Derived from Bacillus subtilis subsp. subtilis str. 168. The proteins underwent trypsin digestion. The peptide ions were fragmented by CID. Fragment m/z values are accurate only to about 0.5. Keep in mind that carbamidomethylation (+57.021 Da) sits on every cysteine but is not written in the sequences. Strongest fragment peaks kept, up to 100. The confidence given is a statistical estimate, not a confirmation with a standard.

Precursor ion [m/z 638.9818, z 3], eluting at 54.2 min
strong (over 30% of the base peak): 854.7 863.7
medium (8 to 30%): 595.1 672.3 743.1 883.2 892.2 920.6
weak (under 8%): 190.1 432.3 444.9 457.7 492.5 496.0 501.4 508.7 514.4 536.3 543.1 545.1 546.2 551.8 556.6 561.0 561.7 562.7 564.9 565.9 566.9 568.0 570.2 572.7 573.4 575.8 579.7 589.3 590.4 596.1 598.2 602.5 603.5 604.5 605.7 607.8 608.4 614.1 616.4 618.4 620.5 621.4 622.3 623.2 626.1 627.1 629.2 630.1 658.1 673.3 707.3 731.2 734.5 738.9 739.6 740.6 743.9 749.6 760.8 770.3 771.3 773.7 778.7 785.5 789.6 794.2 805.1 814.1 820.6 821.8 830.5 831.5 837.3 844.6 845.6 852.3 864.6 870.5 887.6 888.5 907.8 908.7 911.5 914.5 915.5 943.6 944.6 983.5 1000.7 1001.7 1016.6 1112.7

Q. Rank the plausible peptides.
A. ELCDRDVIEIVHFVGGG
Estimated probability: 99%

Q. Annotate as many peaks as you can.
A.
190.1 → y3
514.4 → y10²⁺
565.9 → b9²⁺
573.4 → y6
595.1 → b15³⁺
622.3 → b10²⁺
672.3 → y7 or b11²⁺
740.6 → b12²⁺
785.5 → y8
814.1 → b13²⁺
854.7 → b14-H2O²⁺
863.7 → b14²⁺
870.5 → b7-H2O
883.2 → b15-H2O²⁺
888.5 → b7
892.2 → b15²⁺
914.5 → y9
915.5 → y9 13C
920.6 → b16²⁺
1001.7 → b8

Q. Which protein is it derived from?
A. Sulfur carrier protein ThiS (thiS, O31617), residues 50 to 66.

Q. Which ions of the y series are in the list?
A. y3, y6, y8, y9 and y10.

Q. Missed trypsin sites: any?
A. Total missed: 1 (after R5).